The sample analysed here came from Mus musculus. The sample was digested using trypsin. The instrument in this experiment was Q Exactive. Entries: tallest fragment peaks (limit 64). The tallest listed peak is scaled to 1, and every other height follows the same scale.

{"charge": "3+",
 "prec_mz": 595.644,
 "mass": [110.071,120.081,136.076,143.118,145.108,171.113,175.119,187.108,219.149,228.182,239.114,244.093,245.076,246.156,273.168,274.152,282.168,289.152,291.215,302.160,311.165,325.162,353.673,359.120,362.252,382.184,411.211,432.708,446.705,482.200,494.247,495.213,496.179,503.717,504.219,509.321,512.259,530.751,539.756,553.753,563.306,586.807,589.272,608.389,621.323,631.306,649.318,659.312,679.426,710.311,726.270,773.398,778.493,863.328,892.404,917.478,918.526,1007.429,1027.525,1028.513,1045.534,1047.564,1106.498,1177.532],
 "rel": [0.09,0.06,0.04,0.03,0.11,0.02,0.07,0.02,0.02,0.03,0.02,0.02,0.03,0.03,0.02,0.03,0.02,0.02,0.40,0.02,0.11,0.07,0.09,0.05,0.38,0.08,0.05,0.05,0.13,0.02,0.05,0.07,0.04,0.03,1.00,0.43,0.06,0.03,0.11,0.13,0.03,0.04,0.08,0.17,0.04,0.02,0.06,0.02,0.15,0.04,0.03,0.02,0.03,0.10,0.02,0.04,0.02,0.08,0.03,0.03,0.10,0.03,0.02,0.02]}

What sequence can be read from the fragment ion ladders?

The 3+ precursor at m/z 595.644 corresponds to a neutral mass of 1783.910 Da.

y series, read from the C-terminus, starting from water plus a proton (19.018):
y1 291.215: +272.197 = K(+144.10)
y2 362.252: +71.037 = A
y3 509.321: +147.069 = F
y4 608.389: +99.068 = V
y5 679.426: +71.037 = A
y6 778.493: +99.067 = V
What is left from the last y ion to MH+: 1006.42 = residues left unassigned

The b series is read from the N-terminus and starts from a proton (1.007):
b1 282.168: +281.161 = H with the terminal +144.10
b2 411.211: +129.043 = E
b3 512.259: +101.048 = T
b4 649.318: +137.059 = H
b(n) 892.404: +243.086 = a gap consistent with D + Q, or E + N, or G + W
b(n) 1007.429: +115.025 = D
b(n) 1106.498: +99.069 = V
b(n) 1177.532: +71.034 = A

Together the steps give [+144.1021]-HETH[243.086]DVAVFAK[+144.1021], with each open stretch written as its mass.

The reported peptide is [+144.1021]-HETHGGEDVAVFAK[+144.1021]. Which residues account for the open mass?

GGE accounts for the 243.086 gap (calc. 243.086).
Its calculated mass is 1783.910 Da, and the precursor gives 1783.910.

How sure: 99%
Marked peaks:
imm(H) 110.071
imm(F) 120.081
int(VA-CO) 143.118
intact tag 145.108
int(VA) 171.113
int(TH) 239.114
int(GGE) 244.093
int(ED) 245.076
b1 282.168
y1 291.215
b4++ 325.162
b5++ 353.673
int(GGED) 359.120
y2 362.252
b6++ 382.184
b2 411.211
b7++ 446.705
b3-H2O 494.247
b8-H2O++ 495.213
b8++ 504.219
y3 509.321
b3 512.259
b9++ 553.753
b10++ 589.272
y4 608.389
a4 621.323
b4-H2O 631.306
b4 649.318
y5 679.426
y6 778.493
b7 892.404
b8 1007.429
b9 1106.498
b10 1177.532